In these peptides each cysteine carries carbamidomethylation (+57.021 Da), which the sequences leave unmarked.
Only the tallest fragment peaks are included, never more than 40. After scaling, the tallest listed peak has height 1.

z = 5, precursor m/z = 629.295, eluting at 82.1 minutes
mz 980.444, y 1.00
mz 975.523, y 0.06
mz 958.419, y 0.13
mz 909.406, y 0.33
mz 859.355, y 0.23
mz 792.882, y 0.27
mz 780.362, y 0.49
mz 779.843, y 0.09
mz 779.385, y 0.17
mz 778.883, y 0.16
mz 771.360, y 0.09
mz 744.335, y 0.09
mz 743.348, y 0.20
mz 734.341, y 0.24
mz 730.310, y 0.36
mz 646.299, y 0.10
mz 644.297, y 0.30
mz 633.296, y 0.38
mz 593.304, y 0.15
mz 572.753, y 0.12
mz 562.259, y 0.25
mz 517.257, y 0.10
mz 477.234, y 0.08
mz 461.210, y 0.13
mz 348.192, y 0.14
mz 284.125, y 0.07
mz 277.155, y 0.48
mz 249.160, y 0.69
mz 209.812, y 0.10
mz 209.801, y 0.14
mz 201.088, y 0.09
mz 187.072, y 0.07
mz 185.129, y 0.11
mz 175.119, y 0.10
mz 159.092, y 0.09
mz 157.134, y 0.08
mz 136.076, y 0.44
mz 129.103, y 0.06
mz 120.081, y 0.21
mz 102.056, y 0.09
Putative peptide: RCVTEGQGDRQPTVVGEEWVDDHSRET (high, 90%)
Molecular formula: C128H200N42O49S | Calculated mass: 3141.4170 Da | Bonds covered: 11 of 26 | Organism: Homo sapiens | Observed mass: 3141.439 Da | Stretches of unproven order: R1-T4, G6-Q7, G8-Q11, P12-T13, G16-E18, D22-T27
Fragment ions:
mz 980.444, y 1.00, id ?
mz 975.523, y 0.06, id ?
mz 958.419, y 0.13, id y8
mz 909.406, y 0.33, id ?
mz 859.355, y 0.23, id y7
mz 792.882, y 0.27, id b14(2+)
mz 780.362, y 0.49, id ?
mz 779.843, y 0.09, id y13(2+)
mz 779.385, y 0.17, id ?
mz 778.883, y 0.16, id ?
mz 771.360, y 0.09, id y20(3+)
mz 744.335, y 0.09, id y6
mz 743.348, y 0.20, id b13(2+)
mz 734.341, y 0.24, id b13-H2O(2+)
mz 730.310, y 0.36, id y12(2+)
mz 646.299, y 0.10, id b5
mz 644.297, y 0.30, id b11(2+)
mz 633.296, y 0.38, id ?
mz 593.304, y 0.15, id ?
mz 572.753, y 0.12, id y9(2+)
mz 562.259, y 0.25, id ?
mz 517.257, y 0.10, id b4
mz 477.234, y 0.08, id ?
mz 461.210, y 0.13, id ?
mz 348.192, y 0.14, id ?
mz 284.125, y 0.07, id ?
mz 277.155, y 0.48, id ?
mz 249.160, y 0.69, id ?
mz 209.812, y 0.10, id ?
mz 209.801, y 0.14, id ?
mz 201.088, y 0.09, id ?
mz 187.072, y 0.07, id ?
mz 185.129, y 0.11, id ?
mz 175.119, y 0.10, id ?
mz 159.092, y 0.09, id W immonium
mz 157.134, y 0.08, id ?
mz 136.076, y 0.44, id ?
mz 129.103, y 0.06, id ?
mz 120.081, y 0.21, id ?
mz 102.056, y 0.09, id y1-H2O

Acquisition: The sample originates from Homo sapiens. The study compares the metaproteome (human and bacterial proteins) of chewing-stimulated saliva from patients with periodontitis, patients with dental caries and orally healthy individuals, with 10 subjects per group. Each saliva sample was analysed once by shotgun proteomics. Sample details: material: stimulated saliva; extract: LysC and trypsin digest; method: nano-LC C18 reversed phase, Q Exactive HF, top12 DDA HCD. Fragmented using HCD.